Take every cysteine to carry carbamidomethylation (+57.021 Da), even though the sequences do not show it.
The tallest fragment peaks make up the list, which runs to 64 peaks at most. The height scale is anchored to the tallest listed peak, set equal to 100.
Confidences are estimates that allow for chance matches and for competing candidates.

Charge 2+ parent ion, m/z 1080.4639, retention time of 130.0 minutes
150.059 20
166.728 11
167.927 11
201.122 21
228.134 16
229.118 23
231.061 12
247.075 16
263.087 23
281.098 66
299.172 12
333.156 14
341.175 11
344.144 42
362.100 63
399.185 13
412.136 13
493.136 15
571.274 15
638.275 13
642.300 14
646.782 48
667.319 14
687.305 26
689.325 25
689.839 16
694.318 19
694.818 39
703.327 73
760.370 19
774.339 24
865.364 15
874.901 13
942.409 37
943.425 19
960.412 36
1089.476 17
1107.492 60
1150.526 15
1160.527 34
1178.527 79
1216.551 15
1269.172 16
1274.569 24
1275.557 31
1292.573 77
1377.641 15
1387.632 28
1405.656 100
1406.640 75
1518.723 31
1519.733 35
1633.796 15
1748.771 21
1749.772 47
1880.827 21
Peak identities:
* 1405.656 = b12
* 1178.527 = b10
* 1292.573 = b11
* 703.327 = b12²⁺
* 281.098 = y2
* 362.100 = int DDM
* 1107.492 = b9
* 646.782 = b11²⁺
* 344.144 = int IDD
* 694.818 = b12-NH3²⁺
* 942.409 = b8-H2O
* 960.412 = b8
* 1519.733 = b13+i
* 1160.527 = b10-H2O
* 1275.557 = b11-NH3
* 1518.723 = b13
* 1387.632 = b12-H2O
* 687.305 = b6
* 1274.569 = b11-H2O
* 774.339 = b7
* 229.118 = b2
* 263.087 = y2-H2O
* 1748.771 = b15
* 201.122 = a2
* 150.059 = y1
* 694.318 = b12-H2O²⁺
* 1089.476 = b9-H2O
* 247.075 = int DM
* 228.134 = int NL
* 1633.796 = b14
* 1150.526 = a10
* 333.156 = int FAN
* 638.275 = b11-NH3²⁺
* 874.901 = b15²⁺
* 412.136 = y3
* 231.061 = int DD
* 299.172 = int ANL
Best candidate: EVSYAHSWFANLIDDMMM (almost certain, 99%)
Mods: none
Elemental formula: C96H138N22O29S3
Mass error: -1.4 ppm
Bond coverage: 13 of 17
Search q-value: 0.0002
Protein: FCSD flavin-binding domain-containing protein (JAZ07_03755, A0A9E4N414)
Location: 411-428
Neutral mass: 2158.913 Da

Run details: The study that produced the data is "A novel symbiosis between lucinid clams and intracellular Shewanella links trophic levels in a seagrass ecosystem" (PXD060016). Recorded for this sample: organism: Loripes orbiculatus with symbionts (Candidatus Thiodiazotropha taylori, Shewanella sp.); material: gill tissue; setting: intertidal seagrass sediment. Digestion enzyme: trypsin. Which instrument and fragmentation? Q Exactive HF and HCD.